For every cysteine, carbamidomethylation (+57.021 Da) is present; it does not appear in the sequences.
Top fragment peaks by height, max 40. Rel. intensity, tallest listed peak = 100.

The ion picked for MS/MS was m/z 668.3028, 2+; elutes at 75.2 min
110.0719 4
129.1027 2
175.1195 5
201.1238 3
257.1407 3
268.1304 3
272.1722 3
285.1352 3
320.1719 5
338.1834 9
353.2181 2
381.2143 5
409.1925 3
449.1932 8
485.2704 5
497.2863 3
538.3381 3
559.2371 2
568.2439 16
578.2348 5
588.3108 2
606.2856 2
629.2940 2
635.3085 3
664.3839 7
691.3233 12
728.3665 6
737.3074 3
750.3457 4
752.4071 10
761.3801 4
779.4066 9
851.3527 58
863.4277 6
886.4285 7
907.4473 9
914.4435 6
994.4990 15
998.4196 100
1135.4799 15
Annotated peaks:
175.1195,y1 +R
449.1932,y4 +GGC
578.2348,y5 +E
691.3233,y6 +L
851.3527,y7 +C
998.4196,y8 +F
1135.4799,y9 +H
568.2439,y9++
201.1238,b2 +SL
338.1834,b3 +H
559.2371,y9-H2O++
320.1719,b3-H2O
257.1407,int. HF-CO
285.1352,int. HF
110.0719,imm H
Assignment: SLHFCLEGGCR (0.99)
Explained intensity: 66%
Bonds covered: 7 of 10
Observed mass: 1334.591 Da

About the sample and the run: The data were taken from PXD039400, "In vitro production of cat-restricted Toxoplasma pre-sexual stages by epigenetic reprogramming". Organisms in this study: Homo sapiens and Toxoplasma gondii RH. The study tests whether the transcription factors AP2XII-1 and AP2XI-2 repress merozoite genes in Toxoplasma tachyzoites. Human fibroblasts were infected with an RH strain in which both factors carry auxin-inducible degrons. The cells were treated with indole-3-acetic acid for 24, 32 or 48 h or mock-treated, and whole-proteome changes were measured in three biological replicates per condition. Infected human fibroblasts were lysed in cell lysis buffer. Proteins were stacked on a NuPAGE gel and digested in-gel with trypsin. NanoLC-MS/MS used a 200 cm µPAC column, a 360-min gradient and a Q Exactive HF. Sample details: strain: RH AP2XII-1 mAID / AP2XI-2 mAID; material: infected human foreskin fibroblast cells; genotype: AP2XII-1 and AP2XI-2 conditional double knockdown (auxin-inducible degron); treatment: indole-3-acetic acid (AP2 depletion); time: 48 h; medium: DMEM with 10% fetal bovine serum. The peptides come from proteins digested with trypsin. Measured on Q Exactive HF.